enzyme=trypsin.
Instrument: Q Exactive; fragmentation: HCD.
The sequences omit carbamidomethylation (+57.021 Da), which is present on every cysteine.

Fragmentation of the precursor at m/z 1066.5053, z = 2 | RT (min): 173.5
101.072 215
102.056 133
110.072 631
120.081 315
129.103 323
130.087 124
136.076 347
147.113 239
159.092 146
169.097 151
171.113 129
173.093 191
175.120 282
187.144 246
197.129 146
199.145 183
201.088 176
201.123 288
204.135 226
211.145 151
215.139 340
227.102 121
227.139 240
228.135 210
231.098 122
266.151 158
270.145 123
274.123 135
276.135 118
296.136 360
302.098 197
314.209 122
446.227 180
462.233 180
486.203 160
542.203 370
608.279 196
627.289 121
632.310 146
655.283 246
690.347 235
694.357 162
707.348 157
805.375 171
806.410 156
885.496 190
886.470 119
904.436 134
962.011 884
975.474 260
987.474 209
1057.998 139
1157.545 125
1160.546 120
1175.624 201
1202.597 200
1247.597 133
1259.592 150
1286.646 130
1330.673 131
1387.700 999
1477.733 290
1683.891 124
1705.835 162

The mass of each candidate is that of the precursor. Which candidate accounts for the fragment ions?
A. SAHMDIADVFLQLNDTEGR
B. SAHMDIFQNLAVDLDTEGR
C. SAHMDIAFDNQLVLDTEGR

Candidate B.

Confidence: secure, 99%
Identified fragments: Imm-Q = 101.07, Imm-E = 102.06, Imm-H = 110.07, Imm-F = 120.08, y1 = 175.12, b3 = 296.14, y4 = 462.23, b5 = 542.20, a6 = 627.29, b6 = 655.28, y6 = 690.35, y7 = 805.38, y8 = 904.44, y9 = 975.47, y17^2+ = 987.47, precursor-NH3^2+ = 1058.00, b10 = 1157.55, y11 = 1202.60, y12 = 1330.67, y13 = 1477.73, y15 = 1705.84